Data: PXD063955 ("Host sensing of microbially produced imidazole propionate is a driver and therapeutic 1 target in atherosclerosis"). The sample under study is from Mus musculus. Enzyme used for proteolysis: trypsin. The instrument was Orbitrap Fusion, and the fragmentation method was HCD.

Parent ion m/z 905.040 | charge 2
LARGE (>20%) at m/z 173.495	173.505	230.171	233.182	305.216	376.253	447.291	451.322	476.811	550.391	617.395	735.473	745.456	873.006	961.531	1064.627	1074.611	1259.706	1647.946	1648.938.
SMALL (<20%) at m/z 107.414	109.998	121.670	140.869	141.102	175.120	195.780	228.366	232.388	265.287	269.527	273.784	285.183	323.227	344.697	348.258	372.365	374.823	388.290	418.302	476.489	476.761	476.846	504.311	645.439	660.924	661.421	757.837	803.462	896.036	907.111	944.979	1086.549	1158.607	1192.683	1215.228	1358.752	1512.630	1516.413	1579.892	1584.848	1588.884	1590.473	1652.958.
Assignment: (+304.21)-AAGLQSEIGQVK(+304.21) 0.99
Matched intensity: 41%
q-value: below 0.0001
Neutral mass: 1808.065 Da
Order not fixed by the main ion series: S6-E7, G9-Q10
What each peak is: 305.216 cleaved tag, 348.258 a1, 376.253 b1, 447.291 b2, 451.322 y1, 504.311 b3, 550.391 y2, 617.395 b4, 661.421 y3-NH3, 735.473 y4, 745.456 b5, 896.036 precursor-H2O^2, 961.531 b7, 1064.627 y7, 1074.611 b8, 1192.683 y8, 1259.706 b10, 1358.752 b11